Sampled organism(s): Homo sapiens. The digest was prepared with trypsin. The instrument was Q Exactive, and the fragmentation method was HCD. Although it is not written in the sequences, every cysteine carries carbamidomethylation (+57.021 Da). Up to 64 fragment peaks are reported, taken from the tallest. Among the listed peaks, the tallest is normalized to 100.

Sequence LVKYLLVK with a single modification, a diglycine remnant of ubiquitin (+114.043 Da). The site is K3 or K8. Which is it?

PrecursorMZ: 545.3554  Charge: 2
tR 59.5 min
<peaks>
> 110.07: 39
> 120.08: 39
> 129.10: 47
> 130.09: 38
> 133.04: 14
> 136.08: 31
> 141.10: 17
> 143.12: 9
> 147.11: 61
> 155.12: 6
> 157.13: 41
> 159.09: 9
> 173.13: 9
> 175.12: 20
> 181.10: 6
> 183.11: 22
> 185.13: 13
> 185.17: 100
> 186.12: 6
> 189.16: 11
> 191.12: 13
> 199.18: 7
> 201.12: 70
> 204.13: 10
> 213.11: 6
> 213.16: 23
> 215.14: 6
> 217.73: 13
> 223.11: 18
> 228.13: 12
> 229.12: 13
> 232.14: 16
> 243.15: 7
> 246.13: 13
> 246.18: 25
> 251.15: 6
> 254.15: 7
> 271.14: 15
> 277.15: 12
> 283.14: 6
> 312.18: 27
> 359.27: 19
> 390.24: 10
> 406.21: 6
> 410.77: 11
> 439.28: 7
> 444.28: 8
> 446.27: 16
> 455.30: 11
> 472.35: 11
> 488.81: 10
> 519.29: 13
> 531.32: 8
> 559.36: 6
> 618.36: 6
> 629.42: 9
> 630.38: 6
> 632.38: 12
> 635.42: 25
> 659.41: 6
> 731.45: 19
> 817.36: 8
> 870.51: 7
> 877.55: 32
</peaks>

ion(s): y1 at 147.11, y2 at 246.18 and y5 at 635.42 | fits: K3 | does not fit: K8. K3 carries the modification: LVK[GG]YLLVK.

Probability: 0.99
Ion assignments: y1 at 147.11, y2 at 246.18, y3 at 359.27, y4 at 472.35, y5 at 635.42, y6 at 877.55, y6 2+ at 439.28, y7 2+ at 488.81, b2 at 213.16, b3 at 455.30, b4 at 618.36, b5 at 731.45, y1-H2O at 129.10, y1-NH3 at 130.09, a2 at 185.17, YLL internal at 390.24, K[GG]YL internal at 519.29, K[GG]YLL internal at 632.38, imm. Y at 136.08